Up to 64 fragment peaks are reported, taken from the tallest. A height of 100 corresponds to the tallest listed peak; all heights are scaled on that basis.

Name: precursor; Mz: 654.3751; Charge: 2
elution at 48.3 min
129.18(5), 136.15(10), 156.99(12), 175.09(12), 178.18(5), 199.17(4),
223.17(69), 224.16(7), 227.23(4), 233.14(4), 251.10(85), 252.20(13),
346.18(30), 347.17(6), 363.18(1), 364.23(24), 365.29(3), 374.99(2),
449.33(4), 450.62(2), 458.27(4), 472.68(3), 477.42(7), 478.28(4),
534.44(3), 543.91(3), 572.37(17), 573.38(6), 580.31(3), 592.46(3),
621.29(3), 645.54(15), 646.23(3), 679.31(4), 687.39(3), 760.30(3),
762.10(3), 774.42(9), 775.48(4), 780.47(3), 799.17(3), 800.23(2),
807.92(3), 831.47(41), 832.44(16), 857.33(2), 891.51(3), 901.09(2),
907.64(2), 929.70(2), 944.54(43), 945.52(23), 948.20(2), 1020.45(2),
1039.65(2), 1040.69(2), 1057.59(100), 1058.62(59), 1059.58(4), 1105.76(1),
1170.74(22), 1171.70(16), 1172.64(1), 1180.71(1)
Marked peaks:
175.09  y1 +R
458.27  y4 +GII
572.37  y5 +N
687.39  y6 +D
774.42  y7 +S
831.47  y8 +G
944.54  y9 +L
472.68  y9(2+)
1057.59  y10 +L
1170.74  y11 +L
251.10  b2 +HL
364.23  b3 +L
477.42  b4 +L
534.44  b5 +G
621.29  b6 +S
1020.45  b10
156.99  y1-18
1039.65  y10-18
233.14  b2-18
346.18  b3-18
223.17  a2
449.33  a4
645.54  parent-18(2+)
365.29  b3 M+1
573.38  y5 M+1
775.48  y7 M+1
945.52  y9 M+1
1058.62  y10 M+1
1171.70  y11 M+1
Peptide call: HLLLGSDNGIIR, confident
Modified residues: none
Molecular formula: C57H98N18O17
Theoretical neutral mass: 1306.7357 Da
Mass error: -0.1 ppm
Explained intensity: 83%
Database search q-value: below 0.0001
Protein match: WD repeat-containing protein 81 (Wdr81, Q5ND34)
Protein positions: 1920-1931
Measured neutral mass: 1306.736 Da
Order taken from the database: G9-I10

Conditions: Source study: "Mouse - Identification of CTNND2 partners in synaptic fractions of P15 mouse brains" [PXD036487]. Taxonomy: Mus musculus. Recorded for this sample: strain: Swiss; material: brain synaptic membrane fraction; time: postnatal day 15. The digesting enzyme was trypsin. Instrument = Orbitrap Fusion; fragmentation = HCD. Fragments were measured at unit resolution, so match them within 0.5 m/z.